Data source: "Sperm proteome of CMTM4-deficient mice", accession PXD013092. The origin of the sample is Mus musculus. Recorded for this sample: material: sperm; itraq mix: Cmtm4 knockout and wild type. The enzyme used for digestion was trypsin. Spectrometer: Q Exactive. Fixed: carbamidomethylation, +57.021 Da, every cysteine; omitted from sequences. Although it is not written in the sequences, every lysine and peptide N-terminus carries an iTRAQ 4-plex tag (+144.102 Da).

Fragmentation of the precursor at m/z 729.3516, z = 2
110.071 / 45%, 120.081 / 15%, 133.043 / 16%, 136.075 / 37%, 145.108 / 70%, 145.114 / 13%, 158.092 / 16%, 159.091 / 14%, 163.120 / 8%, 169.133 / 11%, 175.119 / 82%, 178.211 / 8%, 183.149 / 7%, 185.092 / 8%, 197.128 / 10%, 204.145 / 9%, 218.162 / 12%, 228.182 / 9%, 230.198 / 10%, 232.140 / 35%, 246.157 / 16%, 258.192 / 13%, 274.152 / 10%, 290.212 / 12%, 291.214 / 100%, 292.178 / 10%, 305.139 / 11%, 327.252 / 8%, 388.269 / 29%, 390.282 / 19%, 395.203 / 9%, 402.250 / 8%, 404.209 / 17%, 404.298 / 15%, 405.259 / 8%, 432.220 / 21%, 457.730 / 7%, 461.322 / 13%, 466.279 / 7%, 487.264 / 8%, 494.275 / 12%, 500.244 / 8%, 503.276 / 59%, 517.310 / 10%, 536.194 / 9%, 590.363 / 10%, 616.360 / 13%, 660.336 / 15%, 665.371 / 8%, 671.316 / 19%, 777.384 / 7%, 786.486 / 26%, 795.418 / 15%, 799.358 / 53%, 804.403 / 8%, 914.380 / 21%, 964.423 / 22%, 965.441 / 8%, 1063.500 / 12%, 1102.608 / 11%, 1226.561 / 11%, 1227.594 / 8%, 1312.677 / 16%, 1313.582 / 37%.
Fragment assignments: imm. C(cam) (133.043) | imm. Y (136.075) | cleaved tag (145.108) | y1-NH3 (158.092) | imm. W (159.091) | y1 (175.119) | a1 (204.145) | b1 (232.140) | b2 (395.203) | a3 (466.279) | b3 (494.275) | y4-NH3 (500.244) | y6 (804.403) | y7 (964.423) | y8 (1063.500) | y9 (1226.561)
Rank 1: SYVCTWNLDR (0.99)
Formula: C61[13C]3H96N17[15N]O19S
Explained intensity: 31%
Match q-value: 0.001
Protein: Cytoplasmic dynein 2 intermediate chain 2 (Dync2i2, Q5U4F6)
Location: 194-203
Taxon: Mus musculus
Residues whose order the peaks leave open: T5-D9